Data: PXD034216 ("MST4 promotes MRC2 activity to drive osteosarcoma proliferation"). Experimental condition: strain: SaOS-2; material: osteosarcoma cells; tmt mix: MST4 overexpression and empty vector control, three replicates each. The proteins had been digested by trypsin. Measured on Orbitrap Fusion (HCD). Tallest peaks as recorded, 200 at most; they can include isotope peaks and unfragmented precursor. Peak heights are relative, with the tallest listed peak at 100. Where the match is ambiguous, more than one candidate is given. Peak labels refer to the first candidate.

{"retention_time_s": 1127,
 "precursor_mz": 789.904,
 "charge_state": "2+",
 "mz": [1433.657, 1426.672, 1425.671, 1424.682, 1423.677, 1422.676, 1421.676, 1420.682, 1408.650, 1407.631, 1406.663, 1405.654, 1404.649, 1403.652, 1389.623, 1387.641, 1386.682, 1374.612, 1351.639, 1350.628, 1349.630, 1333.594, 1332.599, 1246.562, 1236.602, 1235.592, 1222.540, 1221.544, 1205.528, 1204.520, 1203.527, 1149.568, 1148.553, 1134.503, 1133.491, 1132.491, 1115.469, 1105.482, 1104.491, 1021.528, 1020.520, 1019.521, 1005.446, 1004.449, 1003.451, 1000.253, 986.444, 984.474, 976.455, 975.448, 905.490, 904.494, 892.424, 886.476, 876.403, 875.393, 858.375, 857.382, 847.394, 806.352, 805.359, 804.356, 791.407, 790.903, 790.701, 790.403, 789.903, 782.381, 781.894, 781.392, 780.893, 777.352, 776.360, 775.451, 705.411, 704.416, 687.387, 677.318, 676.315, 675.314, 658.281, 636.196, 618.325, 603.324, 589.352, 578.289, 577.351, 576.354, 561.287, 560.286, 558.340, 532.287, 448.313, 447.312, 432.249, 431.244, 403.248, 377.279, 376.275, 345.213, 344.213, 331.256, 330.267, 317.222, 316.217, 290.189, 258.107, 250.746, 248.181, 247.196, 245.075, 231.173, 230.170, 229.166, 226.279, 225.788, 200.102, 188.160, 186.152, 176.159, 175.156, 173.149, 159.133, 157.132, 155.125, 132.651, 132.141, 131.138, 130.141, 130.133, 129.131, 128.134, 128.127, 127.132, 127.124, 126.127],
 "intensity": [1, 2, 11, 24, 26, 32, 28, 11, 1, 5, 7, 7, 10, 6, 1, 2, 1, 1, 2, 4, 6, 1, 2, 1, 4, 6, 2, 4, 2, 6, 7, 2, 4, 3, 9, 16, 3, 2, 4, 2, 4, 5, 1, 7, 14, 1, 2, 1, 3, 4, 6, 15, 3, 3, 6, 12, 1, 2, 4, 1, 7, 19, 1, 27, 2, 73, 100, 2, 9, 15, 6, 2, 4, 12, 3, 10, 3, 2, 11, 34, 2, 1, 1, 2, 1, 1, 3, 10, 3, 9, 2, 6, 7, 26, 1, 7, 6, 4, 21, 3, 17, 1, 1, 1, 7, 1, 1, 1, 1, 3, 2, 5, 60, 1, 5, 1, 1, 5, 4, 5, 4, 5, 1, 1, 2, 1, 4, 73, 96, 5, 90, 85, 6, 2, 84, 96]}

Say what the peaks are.
376.28 → y1+ +K(+229.16)
447.31 → y2+ +A
576.35 → y3+ +E
704.42 → y4+ +Q
775.45 → y5+ +A
904.49 → y6+ +E
1019.52 → y7+ +D
1148.55 → y8+ +E
1235.59 → y9+ +S
344.21 → b1+ +(+229.16)-N
431.24 → b2+ +S
560.29 → b3+ +E
675.31 → b4+ +D
804.36 → b5+ +E
875.39 → b6+ +A
1003.45 → b7+ +Q
1132.49 → b8+ +E
1203.53 → b9+ +A
558.34 → y3-H2O+
687.39 → y4-NH3+
886.48 → y6-H2O+
658.28 → b4-NH3+
857.38 → b6-H2O+
1115.47 → b8-NH3+
316.22 → a1+
403.25 → a2+
532.29 → a3+
776.36 → a5+
847.39 → a6+
780.89 → precursor-H2O++
781.39 → precursor-NH3++
789.90 → precursor++
200.10 → AQ internal
245.08 → ED internal
258.11 → QE internal
230.17 → intact tag
126.13 → reporter
127.12 → reporter
127.13 → reporter
128.13 → reporter
128.13 → reporter
129.13 → reporter
130.13 → reporter
130.14 → reporter
131.14 → reporter
132.14 → reporter isotope
231.17 → intact tag isotope
317.22 → a1+ isotope
345.21 → b1+ isotope
377.28 → y1+ isotope
432.25 → b2+ isotope
448.31 → y2+ isotope
561.29 → b3+ isotope
676.32 → b4+ isotope
677.32 → b4+ 2nd isotope
781.89 → precursor-NH3++ isotope
790.40 → precursor++ isotope
790.90 → precursor++ 2nd isotope
791.41 → precursor++ 3rd isotope
805.36 → b5+ isotope
876.40 → b6+ isotope
905.49 → y6+ isotope
1004.45 → b7+ isotope
1005.45 → b7+ 2nd isotope
1020.52 → y7+ isotope
1021.53 → y7+ 2nd isotope
1133.49 → b8+ isotope
1134.50 → b8+ 2nd isotope
1204.52 → b9+ isotope
1205.53 → b9+ 2nd isotope
1236.60 → y9+ isotope

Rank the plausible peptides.
(+229.16)-NSEDEAQEAK(+229.16)
How sure: 99%

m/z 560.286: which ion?
Identity of m/z 560.286: b3+ - the first 3 residues (NSE), charge 1+.

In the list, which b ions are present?
b1, b2, b3, b4, b5, b6, b7, b8 and b9.

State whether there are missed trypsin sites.
The peptide contains none.

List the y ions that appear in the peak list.
y1, y2, y3, y4, y5, y6, y7, y8 and y9.